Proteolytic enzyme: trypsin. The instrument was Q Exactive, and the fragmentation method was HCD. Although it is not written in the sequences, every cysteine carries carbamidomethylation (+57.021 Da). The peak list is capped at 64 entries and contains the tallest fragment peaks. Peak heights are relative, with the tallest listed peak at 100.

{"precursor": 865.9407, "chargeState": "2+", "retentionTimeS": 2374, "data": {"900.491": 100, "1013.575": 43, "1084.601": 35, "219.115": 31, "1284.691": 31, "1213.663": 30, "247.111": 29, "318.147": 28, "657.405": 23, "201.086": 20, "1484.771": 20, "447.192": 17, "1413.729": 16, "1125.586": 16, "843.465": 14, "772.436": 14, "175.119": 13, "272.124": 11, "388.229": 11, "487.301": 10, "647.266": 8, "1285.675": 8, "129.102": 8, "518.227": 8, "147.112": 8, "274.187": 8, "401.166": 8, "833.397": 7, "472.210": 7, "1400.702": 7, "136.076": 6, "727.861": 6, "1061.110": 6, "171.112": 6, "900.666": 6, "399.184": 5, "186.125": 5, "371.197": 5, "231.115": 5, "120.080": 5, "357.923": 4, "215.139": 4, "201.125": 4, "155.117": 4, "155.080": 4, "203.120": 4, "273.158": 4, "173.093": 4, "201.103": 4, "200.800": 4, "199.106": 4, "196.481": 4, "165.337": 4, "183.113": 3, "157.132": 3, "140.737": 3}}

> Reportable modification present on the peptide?
Yes. What should be reported: oxidation on M1.

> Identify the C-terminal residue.
Arginine, i.e. R.

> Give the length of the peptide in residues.
A total of 17 residues.

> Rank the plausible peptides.
M[Oxidation]VAEAEALGADAVVNVR (very high)

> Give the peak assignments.
internal VA 171.11
internal AE-28 173.09
y1 175.12
b2-64 183.11
internal AE 201.09
a2 219.12
b2 247.11
internal AEA 272.12
y2 274.19
b3 318.15
y3 388.23
internal AEAE 401.17
b4 447.19
y4 487.30
b5 518.23
b6 647.27
y6 657.41
y7 772.44
y8 843.47
y9 900.49
y10 1013.58
y11 1084.60
y12 1213.66
y13 1284.69
y14 1413.73
y15 1484.77

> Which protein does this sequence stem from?
UPF0145 protein HMP0721_2405 (HMP0721_2405, E6MK69, Pseudoramibacter alactolyticus), residues 64 to 80.